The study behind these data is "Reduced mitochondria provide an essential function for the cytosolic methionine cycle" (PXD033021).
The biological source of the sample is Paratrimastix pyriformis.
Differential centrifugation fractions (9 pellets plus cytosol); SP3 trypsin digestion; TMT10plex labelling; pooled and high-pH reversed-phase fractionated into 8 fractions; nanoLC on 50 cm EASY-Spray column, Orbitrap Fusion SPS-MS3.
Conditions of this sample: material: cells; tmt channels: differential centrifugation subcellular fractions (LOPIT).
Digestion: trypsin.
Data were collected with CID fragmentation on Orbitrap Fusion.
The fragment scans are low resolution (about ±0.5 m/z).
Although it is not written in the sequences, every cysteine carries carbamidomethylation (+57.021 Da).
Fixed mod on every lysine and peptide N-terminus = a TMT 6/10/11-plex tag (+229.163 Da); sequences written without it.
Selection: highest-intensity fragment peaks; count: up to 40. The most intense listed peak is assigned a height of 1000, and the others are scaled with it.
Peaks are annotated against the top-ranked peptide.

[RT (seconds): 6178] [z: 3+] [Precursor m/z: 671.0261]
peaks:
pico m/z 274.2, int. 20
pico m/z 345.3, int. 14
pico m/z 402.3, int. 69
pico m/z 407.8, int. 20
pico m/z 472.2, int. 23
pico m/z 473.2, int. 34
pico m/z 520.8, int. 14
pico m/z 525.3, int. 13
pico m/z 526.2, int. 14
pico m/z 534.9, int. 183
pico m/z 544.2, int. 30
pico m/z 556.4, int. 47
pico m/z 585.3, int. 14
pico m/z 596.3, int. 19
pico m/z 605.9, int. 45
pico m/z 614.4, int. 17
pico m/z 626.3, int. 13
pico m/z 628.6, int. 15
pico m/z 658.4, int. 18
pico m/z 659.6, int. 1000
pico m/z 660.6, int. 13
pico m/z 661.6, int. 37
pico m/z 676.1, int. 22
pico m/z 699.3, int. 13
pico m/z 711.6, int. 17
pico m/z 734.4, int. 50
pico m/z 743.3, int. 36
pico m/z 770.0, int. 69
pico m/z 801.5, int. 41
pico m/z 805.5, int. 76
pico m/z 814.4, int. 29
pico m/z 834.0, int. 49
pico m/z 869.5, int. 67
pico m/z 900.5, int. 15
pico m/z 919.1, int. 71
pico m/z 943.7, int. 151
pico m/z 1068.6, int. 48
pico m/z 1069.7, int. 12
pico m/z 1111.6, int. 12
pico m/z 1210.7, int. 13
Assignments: 473.2 y5; 544.2 y6; 801.5 y8; 900.5 y9; 1068.6 y11; 534.9 y11^2+; 743.3 b5; 814.4 b6; 943.7 b7; 1111.6 b9; 556.4 b9^2+; 1210.7 b10; 605.9 b10^2+; 734.4 b12^2+; 770.0 b13^2+; 805.5 b14^2+; 834.0 b15^2+; 869.5 b16^2+; 919.1 b17^2+; 1069.7 y11 13C
Rank 1: AELAEAEPAVQEAAGAVR
Probability correct: 99%
Also possible: none in contention
Molecular formula: C83[13C]4H144N23[15N]O30
Calculated mass: 2010.0585 Da
Precursor mass error: -1.0 ppm
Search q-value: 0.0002
Protein match: Dynein heavy chain, cytoplasmic (PAPYR_1884, A0ABQ8UVI2)
Location: 3341-3358
Protein's organism: Paratrimastix pyriformis
Precursor neutral mass: 2010.056 Da
Residues whose order the peaks leave open: A1-E5, P8-A9, Q11-E12